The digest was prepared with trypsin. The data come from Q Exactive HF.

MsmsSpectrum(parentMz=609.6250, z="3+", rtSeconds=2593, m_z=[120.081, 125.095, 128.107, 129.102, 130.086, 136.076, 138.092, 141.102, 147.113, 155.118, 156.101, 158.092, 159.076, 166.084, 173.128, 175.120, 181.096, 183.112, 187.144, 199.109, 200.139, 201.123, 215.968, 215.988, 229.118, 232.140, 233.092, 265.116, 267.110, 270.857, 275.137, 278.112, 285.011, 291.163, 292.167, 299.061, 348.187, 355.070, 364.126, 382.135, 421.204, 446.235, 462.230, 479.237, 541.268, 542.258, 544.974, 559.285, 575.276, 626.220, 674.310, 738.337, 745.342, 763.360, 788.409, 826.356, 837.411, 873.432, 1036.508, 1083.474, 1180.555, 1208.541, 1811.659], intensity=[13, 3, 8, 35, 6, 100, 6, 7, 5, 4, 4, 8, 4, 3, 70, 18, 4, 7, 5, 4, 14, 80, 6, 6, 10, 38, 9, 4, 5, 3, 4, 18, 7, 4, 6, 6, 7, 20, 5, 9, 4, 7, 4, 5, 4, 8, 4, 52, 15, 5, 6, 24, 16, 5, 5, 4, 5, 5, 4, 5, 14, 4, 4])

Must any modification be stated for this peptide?
Nope.

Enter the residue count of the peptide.
The peptide is 17 residues long.

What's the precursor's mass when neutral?
Taking the proton mass 1.00728 off the m/z and then multiplying by 3 gives 1825.853 Da.

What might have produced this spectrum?
  DLYNIGDYKADPNGGSK 99%

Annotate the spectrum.
- 129.102: y1-H2O+
- 130.086: y1-NH3+
- 136.076: imm. Y
- 147.113: y1+
- 166.084: y4-NH3++
- 200.139: int(KA)
- 201.123: a2+
- 229.118: b2+
- 278.112: int(YN)
- 291.163: y3+
- 292.167: int(YK)
- 348.187: y4+
- 462.230: y5+
- 541.268: y6-H2O+
- 542.258: y6-NH3+
- 559.285: y6+
- 674.310: y7+
- 745.342: y8+
- 873.432: y9+
- 1036.508: y10+
- 1208.541: y12+

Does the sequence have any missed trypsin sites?
1, after K9.